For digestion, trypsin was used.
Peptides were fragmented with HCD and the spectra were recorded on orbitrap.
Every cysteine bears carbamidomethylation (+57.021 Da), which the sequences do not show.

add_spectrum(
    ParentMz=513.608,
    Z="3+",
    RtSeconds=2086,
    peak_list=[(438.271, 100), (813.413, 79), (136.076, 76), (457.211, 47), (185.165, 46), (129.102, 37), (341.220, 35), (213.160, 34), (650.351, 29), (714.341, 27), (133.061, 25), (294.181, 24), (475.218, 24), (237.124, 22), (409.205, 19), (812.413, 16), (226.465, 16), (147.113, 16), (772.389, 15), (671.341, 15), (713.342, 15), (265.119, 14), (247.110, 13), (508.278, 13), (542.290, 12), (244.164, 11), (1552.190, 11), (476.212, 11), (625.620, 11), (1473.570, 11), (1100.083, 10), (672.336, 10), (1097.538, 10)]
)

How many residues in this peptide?
13 amino acid residues.

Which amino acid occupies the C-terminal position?
K (lysine).

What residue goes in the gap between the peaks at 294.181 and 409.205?
The residue mass of aspartate (D) is 115.027, which matches the gap of 115.024.

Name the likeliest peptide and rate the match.
EALKPEVTYVDFK 0.99

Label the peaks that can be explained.
129.10 -> y1-H2O; 136.08 -> Y immonium; 147.11 -> y1; 294.18 -> y2; 409.21 -> y3; 508.28 -> y4; 650.35 -> b6-H2O; 671.34 -> y5; 772.39 -> y6; 1097.54 -> y9

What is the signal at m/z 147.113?
m/z: 147.113 | Ion: y1 | Description: the last residue (K), charge 1+